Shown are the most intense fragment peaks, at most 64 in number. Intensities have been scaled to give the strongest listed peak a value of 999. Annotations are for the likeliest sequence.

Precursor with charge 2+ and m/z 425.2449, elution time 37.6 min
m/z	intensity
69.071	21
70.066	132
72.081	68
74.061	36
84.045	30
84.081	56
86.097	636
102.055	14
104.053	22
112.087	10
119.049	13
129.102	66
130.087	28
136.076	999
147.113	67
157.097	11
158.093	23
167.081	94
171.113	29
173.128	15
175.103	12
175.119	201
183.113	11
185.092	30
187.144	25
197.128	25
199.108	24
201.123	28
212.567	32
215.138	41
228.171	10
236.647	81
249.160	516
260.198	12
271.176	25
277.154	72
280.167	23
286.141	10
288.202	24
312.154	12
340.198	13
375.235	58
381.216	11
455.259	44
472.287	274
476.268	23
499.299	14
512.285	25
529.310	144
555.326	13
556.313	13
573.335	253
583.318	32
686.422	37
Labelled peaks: y1 = 175.119; y2 = 288.202; y3 = 375.235; y4 = 472.287; y4 2+ = 236.647; y5 = 573.335; y6 = 686.422; b2 = 277.154; y1-NH3 = 158.093; y2-NH3 = 271.176; y4-NH3 = 455.259; y5-H2O = 555.326; y5-NH3 = 556.313; a2 = 249.160; internal PS-CO = 157.097; internal PS-H2O = 167.081; internal TP-CO = 171.113; internal SL-CO = 173.128; internal SL-H2O = 183.113; internal PS = 185.092; internal LT-CO = 187.144; internal LT-H2O = 197.128; internal TP = 199.108; internal SL = 201.123; internal LT = 215.138; internal TPS = 286.141; imm(P) = 70.066; imm(T) = 74.061; imm(L/I) = 86.097; imm(R-NH3) = 112.087; imm(Y) = 136.076
Plausible peptides: {"YLTPSLR": "50%", "YITPSLR": "50%"}

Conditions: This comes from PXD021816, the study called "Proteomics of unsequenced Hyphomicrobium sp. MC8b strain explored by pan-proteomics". This one is from Hyphomicrobium sp. MC8b. Experimental condition: strain: MC8b; material: cells; medium: mineral minimal medium; time: exponential phase; genome: PRJEB40967. Cleavage enzyme: trypsin. The mass spectrometer used for acquisition was Q Exactive HF.